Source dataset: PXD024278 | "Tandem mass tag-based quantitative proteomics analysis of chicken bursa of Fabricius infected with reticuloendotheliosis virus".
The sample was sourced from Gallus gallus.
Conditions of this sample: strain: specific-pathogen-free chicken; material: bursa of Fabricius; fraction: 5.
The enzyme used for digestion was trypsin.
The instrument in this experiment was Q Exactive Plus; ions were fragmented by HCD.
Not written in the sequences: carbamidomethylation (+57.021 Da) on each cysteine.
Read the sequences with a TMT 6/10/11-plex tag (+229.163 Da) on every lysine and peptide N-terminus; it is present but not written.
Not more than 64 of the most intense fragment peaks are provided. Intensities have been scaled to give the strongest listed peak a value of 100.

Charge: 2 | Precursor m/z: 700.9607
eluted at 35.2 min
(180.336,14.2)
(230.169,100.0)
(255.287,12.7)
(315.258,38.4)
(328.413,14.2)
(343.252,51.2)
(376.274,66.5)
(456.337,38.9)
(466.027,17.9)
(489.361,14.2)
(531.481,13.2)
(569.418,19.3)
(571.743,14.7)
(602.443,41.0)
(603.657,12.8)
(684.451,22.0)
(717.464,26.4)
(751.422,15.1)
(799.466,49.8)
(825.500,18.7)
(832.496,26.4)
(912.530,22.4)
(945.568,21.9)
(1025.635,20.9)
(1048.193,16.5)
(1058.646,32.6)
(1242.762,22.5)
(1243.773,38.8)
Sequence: ILLDDLLK [99%]
Theoretical neutral mass: 1399.9056 Da | Matched intensity: 71% | Backbone bonds with an ion: 7 of 7 | Source protein: non-specific serine/threonine protein kinase (LRRK2, A0A8V0Y3D1) | Stretches of unproven order: none
Fragment matches: 376.274: y1 +K, 489.361: y2 +L, 602.443: y3 +L, 717.464: y4 +D, 832.496: y5 +D, 945.568: y6 +L, 1058.646: y7 +L, 343.252: b1 +I, 456.337: b2 +L, 569.418: b3 +L, 684.451: b4 +D, 799.466: b5 +D, 1025.635: b7 +LL, 315.258: a1, 230.169: whole tag